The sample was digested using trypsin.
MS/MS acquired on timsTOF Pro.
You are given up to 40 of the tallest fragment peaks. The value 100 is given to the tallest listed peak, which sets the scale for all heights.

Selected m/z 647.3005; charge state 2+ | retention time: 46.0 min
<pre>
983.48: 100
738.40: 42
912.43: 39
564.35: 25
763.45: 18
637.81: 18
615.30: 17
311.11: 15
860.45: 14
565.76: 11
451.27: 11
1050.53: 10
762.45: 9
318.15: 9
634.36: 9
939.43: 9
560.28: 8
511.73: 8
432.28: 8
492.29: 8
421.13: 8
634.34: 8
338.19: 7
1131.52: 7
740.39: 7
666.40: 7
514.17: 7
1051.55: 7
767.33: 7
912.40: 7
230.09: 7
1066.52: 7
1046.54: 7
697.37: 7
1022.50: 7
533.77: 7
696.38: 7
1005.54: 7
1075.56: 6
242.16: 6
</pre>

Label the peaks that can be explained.
338.19 → y2 +YR
451.27 → y3 +L
564.35 → y4 +L
738.40 → y5 +C(pam)
912.43 → y6 +C(pam)
983.48 → y7 +A
565.76 → y8²⁺ +M(ox)
311.11 → b2 +YM(ox)
1066.52 → y8-CH4SO
533.77 → y8-CH4SO²⁺
318.15 → b3-CH4SO
615.30 → parent-CH4SO²⁺

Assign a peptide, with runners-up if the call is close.
YM(ox)AC(pam)C(pam)LLYR (confident, 99%)

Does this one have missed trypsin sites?
No missed sites.